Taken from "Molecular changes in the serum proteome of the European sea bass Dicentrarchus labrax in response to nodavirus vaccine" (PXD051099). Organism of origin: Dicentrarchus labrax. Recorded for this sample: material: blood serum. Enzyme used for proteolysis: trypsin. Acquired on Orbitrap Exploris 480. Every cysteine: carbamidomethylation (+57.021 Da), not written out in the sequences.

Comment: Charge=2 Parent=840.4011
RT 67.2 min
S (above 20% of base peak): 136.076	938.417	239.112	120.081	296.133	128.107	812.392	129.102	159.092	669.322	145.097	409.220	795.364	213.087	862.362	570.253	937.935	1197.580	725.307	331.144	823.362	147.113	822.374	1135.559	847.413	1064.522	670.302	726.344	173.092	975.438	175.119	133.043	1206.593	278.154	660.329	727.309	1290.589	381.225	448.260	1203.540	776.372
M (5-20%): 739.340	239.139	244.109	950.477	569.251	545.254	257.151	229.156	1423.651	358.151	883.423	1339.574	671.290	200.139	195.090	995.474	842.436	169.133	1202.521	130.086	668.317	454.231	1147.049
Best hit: [Acetyl]-ITGCAANSGMNIAVMK 0.80
Neutral mass: 1678.788 Da
Fragment ions: 128.107 -> a1; 129.102 -> y1-H2O; 130.086 -> y1-NH3; 133.043 -> Imm-C(cam); 147.113 -> y1; 229.156 -> a2; 239.139 -> b2-H2O; 257.151 -> b2; 278.154 -> y2; 448.260 -> y4; 950.477 -> y9; 1064.522 -> y10; 1135.559 -> y11; 1206.593 -> y12; 1423.651 -> y14